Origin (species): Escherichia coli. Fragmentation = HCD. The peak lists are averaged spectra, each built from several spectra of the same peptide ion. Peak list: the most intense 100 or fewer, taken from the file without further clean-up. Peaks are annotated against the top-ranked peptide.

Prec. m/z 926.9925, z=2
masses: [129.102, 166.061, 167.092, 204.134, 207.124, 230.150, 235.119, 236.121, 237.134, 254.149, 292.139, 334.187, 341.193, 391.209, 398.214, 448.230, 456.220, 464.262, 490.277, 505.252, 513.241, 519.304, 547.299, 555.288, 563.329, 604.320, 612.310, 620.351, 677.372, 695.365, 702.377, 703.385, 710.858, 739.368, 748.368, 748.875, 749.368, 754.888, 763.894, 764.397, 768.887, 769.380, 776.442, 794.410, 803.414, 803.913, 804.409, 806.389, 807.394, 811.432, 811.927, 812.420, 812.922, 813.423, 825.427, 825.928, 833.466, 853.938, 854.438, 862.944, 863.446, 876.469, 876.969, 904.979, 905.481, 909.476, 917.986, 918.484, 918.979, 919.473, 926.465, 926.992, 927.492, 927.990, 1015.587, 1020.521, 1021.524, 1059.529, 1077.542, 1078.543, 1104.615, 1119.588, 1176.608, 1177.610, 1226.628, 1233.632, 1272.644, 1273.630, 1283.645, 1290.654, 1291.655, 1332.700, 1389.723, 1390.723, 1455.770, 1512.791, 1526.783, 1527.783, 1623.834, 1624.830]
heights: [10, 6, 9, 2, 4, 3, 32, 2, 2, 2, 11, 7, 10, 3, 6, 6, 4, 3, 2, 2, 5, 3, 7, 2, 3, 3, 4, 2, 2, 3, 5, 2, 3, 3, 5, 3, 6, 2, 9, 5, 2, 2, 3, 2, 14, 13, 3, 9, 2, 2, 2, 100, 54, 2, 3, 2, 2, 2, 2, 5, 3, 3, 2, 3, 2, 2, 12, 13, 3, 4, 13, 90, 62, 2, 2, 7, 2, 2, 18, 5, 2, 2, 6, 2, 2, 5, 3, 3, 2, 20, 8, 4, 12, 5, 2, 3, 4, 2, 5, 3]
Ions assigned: y2 (204.134), y3 (398.214), y4 (513.241), y5 (612.310), y6 (749.368), y7 (806.389), y9 (1020.521), y10 (1077.542), y11 (1176.608), y12 (1290.654), y13 (1389.723), y13²⁺ (695.365), y14 (1526.783), y14²⁺ (763.894), y15 (1623.834), y15²⁺ (812.420), y16²⁺ (876.469), b2 (230.150), b4 (464.262), b5 (563.329), b6 (677.372), b7 (776.442), b8 (833.466), b11 (1104.615), b14 (1455.770), b15²⁺ (825.427), b16²⁺ (853.938), y1-H2O (129.102), y10-H2O (1059.529), y12-H2O (1272.644), y12-NH3 (1273.630), y14-H2O²⁺ (754.888), y15-H2O²⁺ (803.414), precursor-H2O²⁺ (917.986), precursor²⁺ (926.992), internal-PH-CO (207.124), internal-PH (235.119), internal-HV (237.134), internal-PHV (334.187), internal-PHVN (448.230), internal-PHVNV (547.299), internal-PHVNVG (604.320), internal-PH 13C (236.121), y14²⁺ 13C (764.397), y15-H2O²⁺ 13C (803.913), y15-H2O²⁺ 13C2 (804.409), y7 13C (807.394), y15²⁺ 13C (812.922), y15²⁺ 13C2 (813.423), b15²⁺ 13C (825.928), b16²⁺ 13C (854.438), y16²⁺ 13C (876.969), precursor-H2O²⁺ 13C (918.484), precursor-H2O²⁺ 13C2 (918.979), precursor-H2O²⁺ 13C3 (919.473), precursor²⁺ 13C (927.492), precursor²⁺ 13C2 (927.990), y9 13C (1021.524), y10 13C (1078.543), y11 13C (1177.610), y12 13C (1291.655), y13 13C (1390.723), y14 13C (1527.783), y15 13C (1624.830)
Proposed peptide: TKPHVNVGTIGHVDH(+57.02)GK
Certainty: 0.75
Runners-up: TKPHVNVGTIGHVD(+57.02)HGK (0.15); TKPHVNVGTIGH(+57.02)VDHGK (0.10)
These differ only in where the modification sits.